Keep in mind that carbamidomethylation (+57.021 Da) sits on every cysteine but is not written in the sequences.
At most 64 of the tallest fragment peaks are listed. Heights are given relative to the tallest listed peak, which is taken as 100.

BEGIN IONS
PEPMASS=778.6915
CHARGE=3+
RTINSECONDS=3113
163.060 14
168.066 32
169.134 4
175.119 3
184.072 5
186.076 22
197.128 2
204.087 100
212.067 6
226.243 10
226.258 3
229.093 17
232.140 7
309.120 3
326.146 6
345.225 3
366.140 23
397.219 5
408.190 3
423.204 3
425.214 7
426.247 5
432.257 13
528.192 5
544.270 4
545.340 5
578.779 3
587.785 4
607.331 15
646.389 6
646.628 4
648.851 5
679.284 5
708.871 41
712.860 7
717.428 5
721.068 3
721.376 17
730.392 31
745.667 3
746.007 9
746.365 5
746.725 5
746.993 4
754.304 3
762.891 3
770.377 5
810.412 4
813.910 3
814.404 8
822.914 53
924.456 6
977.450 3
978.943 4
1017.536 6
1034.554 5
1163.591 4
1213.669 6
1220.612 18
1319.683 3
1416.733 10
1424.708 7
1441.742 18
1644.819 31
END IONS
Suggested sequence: NNPVGEN[Glycan:HexNAc2Hex3]ATLSLGR, probability 90%
Modifications: an N-glycan of composition HexNAc2Hex3 on N7
Chemical formula: C93H156N22O47
Precursor mass error: +1.4 ppm
Explained intensity: 62%
Bonds covered: 10 of 13
Assignments: [(168.066, "ox HexNAc-2H2O"), (169.134, "int(PV-28)"), (175.119, "y1"), (186.076, "ox HexNAc-H2O"), (197.128, "int(PV)"), (204.087, "ox HexNAc"), (212.067, "b2-17"), (229.093, "b2"), (232.140, "y2"), (309.120, "b3-17"), (326.146, "b3"), (345.225, "y3"), (366.140, "ox HexHexNAc"), (397.219, "a4"), (408.190, "b4-17"), (425.214, "b4"), (432.257, "y4"), (528.192, "ox Hex2HexNAc"), (545.340, "y5"), (607.331, "y12^2+"), (646.389, "y6"), (717.428, "y7"), (721.376, "Y0^2+"), (822.914, "Y1^2+"), (924.456, "Y2^2+"), (1017.536, "y10"), (1441.742, "Y0"), (1644.819, "Y1")]

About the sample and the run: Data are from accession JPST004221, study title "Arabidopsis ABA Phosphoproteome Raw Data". The sample under study is from Arabidopsis thaliana. Conditions of this sample: strain: Col-0; genotype: wild type; material: shoot; treatment: abscisic acid (ABA); dose: 50 µM; time: 90 min; extract: phosphopeptide enrichment (HAMMOC). Digestion enzyme: trypsin. MS2 spectra: HCD, acquired on Q Exactive.